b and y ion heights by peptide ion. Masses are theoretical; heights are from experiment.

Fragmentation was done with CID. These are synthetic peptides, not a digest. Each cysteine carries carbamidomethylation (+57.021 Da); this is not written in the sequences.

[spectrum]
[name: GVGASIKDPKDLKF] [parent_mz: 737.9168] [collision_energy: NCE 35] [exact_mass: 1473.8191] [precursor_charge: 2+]
Peak m/z	Relative intensity	Annotation
655.377	1.00	b(13)++
728.394	0.50	b(8)
747.440	0.44	y(6)
1068.568	0.17	b(11)
591.330	0.13	b(12)++
1181.652	0.13	b(12)
659.872	0.12	y(12)++
407.265	0.08	y(3)
595.843	0.05	y(10)++
613.367	0.05	b(7)
709.406	0.05	y(13)++
953.541	0.05	b(10)
990.562	0.05	y(8)
294.181	0.04	y(2)
485.272	0.04	b(6)
522.292	0.04	y(4)
862.467	0.04	y(7)
1190.678	0.04	y(10)
825.446	0.03	b(9)
1103.646	0.03	y(9)
372.188	0.02	b(5)
534.788	0.02	b(11)++
631.361	0.02	y(11)++
650.387	0.02	y(5)
477.274	0.01	b(10)++
495.785	0.01	y(8)++

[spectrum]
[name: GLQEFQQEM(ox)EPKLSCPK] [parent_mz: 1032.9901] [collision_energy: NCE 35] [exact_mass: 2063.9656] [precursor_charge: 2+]
Peak m/z	Relative intensity	Annotation
829.460	1.00	y(7)
1234.581	0.29	y(10)
1236.520	0.29	b(10)
819.387	0.25	y(13)++
958.503	0.25	y(8)
1105.538	0.25	y(9)
883.908	0.21	y(14)++
1362.639	0.21	y(11)
491.228	0.18	y(4)
1574.752	0.18	b(13)
604.312	0.14	y(5)
959.937	0.14	b(16)++
960.442	0.14	b(8)
1490.698	0.14	y(12)
404.196	0.11	y(3)
575.282	0.11	b(5)
787.880	0.11	b(13)++
831.400	0.11	b(7)
947.937	0.11	y(15)++
1661.784	0.11	b(14)
1821.815	0.11	b(15)
428.214	0.07	b(4)
1107.478	0.07	b(9)
1637.766	0.07	y(13)
703.341	0.04	b(6)

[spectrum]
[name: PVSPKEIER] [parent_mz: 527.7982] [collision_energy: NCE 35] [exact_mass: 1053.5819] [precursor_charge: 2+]
Peak m/z	Relative intensity	Annotation
429.738	1.00	y(7)++
771.436	0.53	y(6)
858.468	0.52	y(7)
284.160	0.17	b(3)
479.272	0.11	y(8)++
197.128	0.10	b(2)
337.695	0.10	y(5)++
546.288	0.08	y(4)
417.246	0.07	y(3)
880.477	0.07	b(8)
386.222	0.06	y(6)++
674.383	0.05	y(5)
175.119	0.04	y(1)
957.536	0.04	y(8)
509.308	0.03	b(5)
638.351	0.02	b(6)
304.162	0.01	y(2)

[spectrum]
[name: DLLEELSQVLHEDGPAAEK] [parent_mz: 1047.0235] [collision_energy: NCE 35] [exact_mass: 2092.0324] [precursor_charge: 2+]
Peak m/z	Relative intensity	Annotation
1521.743	1.00	b(13)
953.432	0.87	y(9)
572.304	0.85	y(6)
1066.516	0.68	y(10)
1380.675	0.59	y(13)
1165.585	0.41	y(11)
816.373	0.40	y(8)
989.510	0.34	y(18)++
1027.531	0.33	b(9)
1277.674	0.33	b(11)
1406.716	0.27	b(12)
687.331	0.23	y(7)
1493.759	0.19	y(14)
932.968	0.18	y(17)++
713.372	0.17	b(6)
876.426	0.17	y(16)++
1578.765	0.17	b(14)
811.905	0.16	y(15)++
1140.615	0.16	b(10)
1293.643	0.16	y(12)
600.288	0.13	b(5)
1817.892	0.13	b(17)
800.404	0.11	b(7)
1746.854	0.11	b(16)
1946.934	0.11	b(18)
515.282	0.09	y(5)
747.383	0.09	y(14)++
928.462	0.08	b(8)
1622.802	0.07	y(15)
347.193	0.06	y(3)
471.245	0.04	b(4)
1751.845	0.04	y(16)
690.841	0.03	y(13)++
838.412	0.03	b(15)++
909.449	0.03	b(17)++
342.202	0.02	b(3)
583.296	0.02	y(11)++
873.931	0.02	b(16)++
973.971	0.02	b(18)++
418.230	0.01	y(4)
639.340	0.01	b(11)++
703.862	0.01	b(12)++
789.886	0.01	b(14)++

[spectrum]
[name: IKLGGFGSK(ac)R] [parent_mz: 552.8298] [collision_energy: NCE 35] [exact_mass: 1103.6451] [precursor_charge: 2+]
Peak m/z	Relative intensity	Annotation
863.473	1.00	y(8)
750.389	0.44	y(7)
496.288	0.28	y(9)++
242.186	0.18	b(2)
355.270	0.11	b(3)
489.278	0.11	y(4)
693.368	0.10	y(6)
636.346	0.06	y(5)
616.382	0.05	b(6)
337.205	0.04	b(7)++
432.257	0.03	y(3)
469.313	0.02	b(5)
930.541	0.02	b(9)
345.224	0.01	y(2)
412.292	0.01	b(4)
673.403	0.01	b(7)

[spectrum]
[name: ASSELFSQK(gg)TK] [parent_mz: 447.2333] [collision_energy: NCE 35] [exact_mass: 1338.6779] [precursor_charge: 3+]
Peak m/z	Relative intensity	Annotation
591.312	1.00	y(9)++
635.304	0.46	b(6)
426.732	0.20	y(6)++
353.198	0.19	y(5)++
483.274	0.16	y(7)++
490.298	0.15	y(3)
248.160	0.11	y(2)
705.389	0.10	y(5)
159.076	0.09	b(2)
618.357	0.08	y(4)
547.796	0.07	y(8)++
488.235	0.06	b(5)
597.293	0.06	b(10)++
309.682	0.03	y(4)++
546.770	0.03	b(9)++
852.457	0.03	y(6)
147.113	0.02	y(1)
375.151	0.02	b(4)
246.108	0.01	b(3)

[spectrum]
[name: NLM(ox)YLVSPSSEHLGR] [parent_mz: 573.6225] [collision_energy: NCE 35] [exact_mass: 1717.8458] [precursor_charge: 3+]
Peak m/z	Relative intensity	Annotation
746.367	1.00	y(13)++
672.849	0.76	y(12)++
534.775	0.35	y(10)++
485.241	0.32	y(9)++
591.317	0.15	y(11)++
441.725	0.13	y(8)++
375.170	0.11	b(3)
651.317	0.09	b(5)
750.385	0.09	b(6)
228.134	0.08	b(2)
538.233	0.06	b(4)
882.443	0.05	y(8)
969.475	0.05	y(9)
802.909	0.02	y(14)++
837.417	0.02	b(7)
1068.543	0.02	y(10)
482.283	0.01	y(4)
698.358	0.01	y(6)

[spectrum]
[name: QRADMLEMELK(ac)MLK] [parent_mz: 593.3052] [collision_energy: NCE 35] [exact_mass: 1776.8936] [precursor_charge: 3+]
Peak m/z	Relative intensity	Annotation
816.401	1.00	b(13)++
759.859	0.32	b(12)++
694.339	0.30	b(11)++
552.744	0.28	b(9)++
561.343	0.21	y(4)
674.427	0.18	y(5)
391.237	0.17	y(3)
803.470	0.17	y(6)
467.759	0.16	y(7)++
422.703	0.14	b(7)++
844.398	0.14	b(7)
934.510	0.13	y(7)
609.286	0.11	b(10)++
488.223	0.10	b(8)++
715.356	0.09	b(6)
260.197	0.07	y(2)
532.280	0.06	y(8)++
1063.553	0.05	y(8)
358.181	0.04	b(6)++
602.271	0.04	b(5)
471.231	0.03	b(4)
975.439	0.03	b(8)
747.374	0.02	y(12)++
1104.481	0.02	b(9)
337.717	0.01	y(5)++
402.238	0.01	y(6)++

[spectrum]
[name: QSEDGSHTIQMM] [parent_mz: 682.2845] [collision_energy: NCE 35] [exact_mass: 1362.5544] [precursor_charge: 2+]
Peak m/z	Relative intensity	Annotation
618.255	1.00	y(11)++
607.759	0.49	b(11)++
542.239	0.28	b(10)++
281.099	0.27	y(2)
1083.470	0.27	b(10)
955.412	0.22	b(9)
517.189	0.18	b(5)
409.157	0.14	y(3)
904.402	0.07	y(8)
345.140	0.04	b(3)
623.289	0.04	y(5)
760.348	0.04	y(6)
1019.428	0.04	y(9)
1148.471	0.04	y(10)
460.167	0.03	b(4)
478.209	0.03	b(9)++
741.280	0.03	b(7)
842.328	0.03	b(8)
847.380	0.03	y(7)
371.144	0.01	b(7)++
522.241	0.01	y(4)
574.739	0.01	y(10)++
604.221	0.01	b(6)
1214.511	0.01	b(11)

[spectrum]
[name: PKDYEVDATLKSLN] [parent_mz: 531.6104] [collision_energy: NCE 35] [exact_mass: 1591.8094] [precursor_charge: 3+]
Peak m/z	Relative intensity	Annotation
730.885	1.00	b(13)++
424.195	0.40	b(7)++
732.356	0.38	b(6)
366.682	0.28	b(6)++
574.356	0.28	y(5)
675.404	0.28	y(6)
461.272	0.27	y(4)
510.238	0.26	b(9)++
459.714	0.16	b(8)++
504.245	0.12	b(4)
566.780	0.11	b(10)++
630.827	0.11	b(11)++
746.441	0.10	y(7)
674.343	0.09	b(12)++
861.468	0.09	y(8)
633.288	0.08	b(5)
847.383	0.08	b(7)
480.772	0.06	y(9)++
748.386	0.06	y(13)++
338.205	0.05	y(6)++
431.237	0.05	y(8)++
918.420	0.05	b(8)
287.682	0.03	y(5)++
226.155	0.02	b(2)
317.148	0.02	b(5)++
333.177	0.02	y(3)
341.182	0.02	b(3)
373.724	0.02	y(7)++
684.338	0.01	y(12)++

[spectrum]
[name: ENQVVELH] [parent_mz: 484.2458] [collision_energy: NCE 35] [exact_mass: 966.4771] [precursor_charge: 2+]
Peak m/z	Relative intensity	Annotation
497.272	1.00	y(4)
398.203	0.91	y(3)
596.340	0.32	y(5)
269.161	0.17	y(2)
471.220	0.09	b(4)
724.399	0.08	y(6)
156.077	0.06	y(1)
362.703	0.06	y(6)++
570.288	0.06	b(5)
372.151	0.05	b(3)
244.093	0.03	b(2)
419.725	0.02	y(7)++
699.331	0.02	b(6)
812.415	0.01	b(7)

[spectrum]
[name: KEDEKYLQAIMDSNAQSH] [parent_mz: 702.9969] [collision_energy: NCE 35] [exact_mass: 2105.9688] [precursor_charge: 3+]
Peak m/z	Relative intensity	Annotation
889.347	1.00	y(8)
758.306	0.58	y(7)
609.822	0.57	b(10)++
675.342	0.49	b(11)++
643.279	0.35	y(6)
732.856	0.32	b(12)++
601.267	0.30	y(11)++
1002.431	0.28	y(9)
989.944	0.27	y(17)++
976.457	0.26	b(17)++
553.280	0.22	b(9)++
925.423	0.19	y(16)++
1073.468	0.17	y(10)
556.247	0.15	y(5)
867.909	0.14	y(15)++
630.309	0.13	b(5)
906.457	0.13	b(7)
868.912	0.12	b(15)++
833.393	0.11	b(14)++
243.109	0.08	y(2)
373.172	0.08	b(3)
442.204	0.08	y(4)
502.214	0.08	b(4)
1034.515	0.08	b(8)
517.761	0.07	b(8)++
932.941	0.07	b(16)++
371.167	0.06	y(3)
776.372	0.06	b(13)++
793.373	0.06	b(6)
803.388	0.06	y(14)++
445.177	0.05	y(8)++
453.732	0.05	b(7)++
501.719	0.05	y(9)++
537.238	0.05	y(10)++
657.809	0.05	y(12)++
1105.552	0.05	b(9)
1218.636	0.05	b(10)
739.341	0.04	y(13)++
258.145	0.03	b(2)
1201.527	0.03	y(11)
379.657	0.01	y(7)++

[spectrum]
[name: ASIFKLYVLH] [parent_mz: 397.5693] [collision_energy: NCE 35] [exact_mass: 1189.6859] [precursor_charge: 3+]
Peak m/z	Relative intensity	Annotation
516.816	1.00	y(8)++
460.274	0.44	y(7)++
560.332	0.23	y(9)++
159.076	0.11	b(2)
184.618	0.05	y(3)++
368.229	0.04	y(3)
386.739	0.04	y(6)++
518.315	0.04	b(9)++
531.293	0.04	y(4)
156.077	0.03	y(1)
644.377	0.03	y(5)
266.150	0.02	y(4)++
322.692	0.02	y(5)++
269.161	0.01	y(2)
330.708	0.01	b(6)++

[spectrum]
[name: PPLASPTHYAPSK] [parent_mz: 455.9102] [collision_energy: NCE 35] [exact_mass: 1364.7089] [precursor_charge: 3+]
Peak m/z	Relative intensity	Annotation
634.835	1.00	y(12)++
565.298	0.39	y(5)
401.216	0.29	b(8)++
518.267	0.29	b(10)++
529.767	0.28	y(10)++
402.235	0.23	y(4)
351.682	0.22	y(6)++
586.309	0.22	y(11)++
482.748	0.21	b(9)++
610.309	0.17	b(12)++
331.198	0.16	y(3)
664.366	0.16	b(7)
566.793	0.15	b(11)++
379.234	0.11	b(4)
494.248	0.10	y(9)++
466.266	0.09	b(5)
563.319	0.09	b(6)
702.357	0.07	y(6)
900.457	0.06	y(8)
147.113	0.05	y(1)
801.425	0.05	b(8)
195.113	0.04	b(2)
234.145	0.04	y(2)
283.153	0.04	y(5)++
1035.526	0.04	b(10)
201.621	0.02	y(4)++
308.197	0.02	b(3)
964.489	0.02	b(9)
987.489	0.02	y(9)
1058.526	0.02	y(10)
166.102	0.01	y(3)++
803.405	0.01	y(7)